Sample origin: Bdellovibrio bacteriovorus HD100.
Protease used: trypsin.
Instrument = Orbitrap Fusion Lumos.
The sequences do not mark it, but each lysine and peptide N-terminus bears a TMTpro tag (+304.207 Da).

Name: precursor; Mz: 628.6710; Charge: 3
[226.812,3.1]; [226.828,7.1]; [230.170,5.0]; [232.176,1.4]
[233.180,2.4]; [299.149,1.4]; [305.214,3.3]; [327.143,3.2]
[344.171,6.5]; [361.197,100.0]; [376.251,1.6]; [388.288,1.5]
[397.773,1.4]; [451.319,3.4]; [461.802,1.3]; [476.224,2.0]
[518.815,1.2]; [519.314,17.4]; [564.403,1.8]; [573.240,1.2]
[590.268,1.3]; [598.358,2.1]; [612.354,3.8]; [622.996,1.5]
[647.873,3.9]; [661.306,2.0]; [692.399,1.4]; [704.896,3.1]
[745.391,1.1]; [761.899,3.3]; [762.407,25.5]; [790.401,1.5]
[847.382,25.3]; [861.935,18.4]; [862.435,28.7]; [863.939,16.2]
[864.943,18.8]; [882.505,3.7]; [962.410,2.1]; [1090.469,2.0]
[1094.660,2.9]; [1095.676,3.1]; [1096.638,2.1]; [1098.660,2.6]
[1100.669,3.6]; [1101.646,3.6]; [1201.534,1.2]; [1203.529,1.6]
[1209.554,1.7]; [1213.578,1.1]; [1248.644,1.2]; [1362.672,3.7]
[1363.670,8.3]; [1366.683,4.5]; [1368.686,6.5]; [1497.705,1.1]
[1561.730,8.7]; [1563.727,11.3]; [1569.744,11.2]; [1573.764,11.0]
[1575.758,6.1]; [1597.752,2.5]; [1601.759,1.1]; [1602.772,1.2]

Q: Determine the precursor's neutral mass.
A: 1882.991 Da, from (m/z − 1.00728) × 3.

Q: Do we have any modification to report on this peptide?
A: None.

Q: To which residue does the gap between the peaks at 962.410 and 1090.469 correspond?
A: They sit 128.059 apart, and that matches glutamine (Q) (residue mass 128.059).

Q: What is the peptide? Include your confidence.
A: GKQDWANDWR (0.99)

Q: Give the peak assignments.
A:
mz,ion
361.20,y2
762.41,b8^2
847.38,y6
519.31,b4^2
344.17,y2-NH3
647.87,b6^2
612.35,b5^2
305.21,whole tag
704.90,b7^2
962.41,y7
1090.47,y8
476.22,y3
661.31,y5
623.00,parent-NH3^3
397.77,b2^2
461.80,b3^2
590.27,y4
573.24,y4-NH3

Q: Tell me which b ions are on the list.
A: b2, b3, b4, b5, b6, b7 and b8.